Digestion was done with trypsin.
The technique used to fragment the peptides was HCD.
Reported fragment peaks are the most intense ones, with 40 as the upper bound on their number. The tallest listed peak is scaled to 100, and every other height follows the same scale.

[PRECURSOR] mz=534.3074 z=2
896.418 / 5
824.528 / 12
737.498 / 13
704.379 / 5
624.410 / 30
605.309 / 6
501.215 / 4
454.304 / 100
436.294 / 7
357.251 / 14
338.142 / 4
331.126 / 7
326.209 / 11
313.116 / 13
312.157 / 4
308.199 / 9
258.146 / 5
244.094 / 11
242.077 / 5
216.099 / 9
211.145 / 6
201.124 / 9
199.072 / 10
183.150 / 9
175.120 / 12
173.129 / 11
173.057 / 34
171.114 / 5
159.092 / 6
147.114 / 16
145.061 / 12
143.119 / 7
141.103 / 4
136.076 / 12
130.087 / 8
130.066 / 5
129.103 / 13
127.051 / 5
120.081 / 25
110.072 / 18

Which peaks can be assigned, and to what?
147.114 y1, 357.251 y3, 454.304 y4, 624.410 y6, 737.498 y7, 824.528 y8, 173.057 b2, 244.094 b3, 331.126 b4, 129.103 y1-H2O, 130.087 y1-NH3, 436.294 y4-H2O, 313.116 b4-H2O, 145.061 a2, 216.099 a3, 143.119 int(LG-CO), 171.114 int(LG), 173.129 int(SL-CO), 183.150 int(LP-CO), 201.124 int(SL), 211.145 int(LP), 258.146 int(SLG), 308.199 int(LPP)

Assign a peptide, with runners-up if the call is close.
1. N(deam)GASLGLPPLK (confidence 98%)